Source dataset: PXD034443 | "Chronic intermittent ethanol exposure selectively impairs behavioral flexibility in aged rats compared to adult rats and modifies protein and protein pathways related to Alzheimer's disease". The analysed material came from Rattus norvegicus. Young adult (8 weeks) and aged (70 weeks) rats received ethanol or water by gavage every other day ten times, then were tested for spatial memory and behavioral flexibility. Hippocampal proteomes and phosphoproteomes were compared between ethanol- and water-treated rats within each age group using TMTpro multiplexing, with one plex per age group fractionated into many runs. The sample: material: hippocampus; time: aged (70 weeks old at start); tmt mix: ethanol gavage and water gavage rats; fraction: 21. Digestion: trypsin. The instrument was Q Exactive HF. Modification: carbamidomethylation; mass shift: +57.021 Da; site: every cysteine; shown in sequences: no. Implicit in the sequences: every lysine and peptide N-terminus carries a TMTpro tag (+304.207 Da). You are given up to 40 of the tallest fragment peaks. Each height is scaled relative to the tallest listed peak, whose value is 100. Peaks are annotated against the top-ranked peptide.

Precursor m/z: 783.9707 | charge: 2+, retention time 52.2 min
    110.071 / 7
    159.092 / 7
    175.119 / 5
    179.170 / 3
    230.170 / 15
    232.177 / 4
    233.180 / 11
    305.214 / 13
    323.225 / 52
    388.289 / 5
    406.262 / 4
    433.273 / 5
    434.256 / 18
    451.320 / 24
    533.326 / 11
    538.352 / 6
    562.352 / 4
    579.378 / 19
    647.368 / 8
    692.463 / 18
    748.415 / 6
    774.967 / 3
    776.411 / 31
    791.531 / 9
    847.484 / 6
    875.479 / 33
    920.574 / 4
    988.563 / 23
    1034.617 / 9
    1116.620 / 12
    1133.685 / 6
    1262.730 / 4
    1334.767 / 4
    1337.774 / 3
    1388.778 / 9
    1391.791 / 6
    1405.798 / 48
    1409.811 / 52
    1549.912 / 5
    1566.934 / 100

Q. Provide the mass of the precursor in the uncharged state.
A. Mass (neutral) 1565.927 Da, computed as (m/z − 1.00728) × 2.

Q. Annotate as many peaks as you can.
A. 1566.934 = p, 875.479 = b5, 776.411 = b4, 451.320 = y1, 988.563 = b6, 579.378 = y2, 692.463 = y3, 434.256 = b1, 305.214 = cleaved tag, 1116.620 = b7, 533.326 = b2, 791.531 = y4, 1034.617 = y6, 647.368 = b3, 1133.685 = y7, 847.484 = a5, 748.415 = a4, 562.352 = y2-NH3, 920.574 = y5, 406.262 = a1, 774.967 = p-H2O(2+)

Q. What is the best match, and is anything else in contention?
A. EVNEVIQK
Assignment confidence: 0.99

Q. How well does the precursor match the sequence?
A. Error in ppm: -0.4 (calculated m/z 783.9710).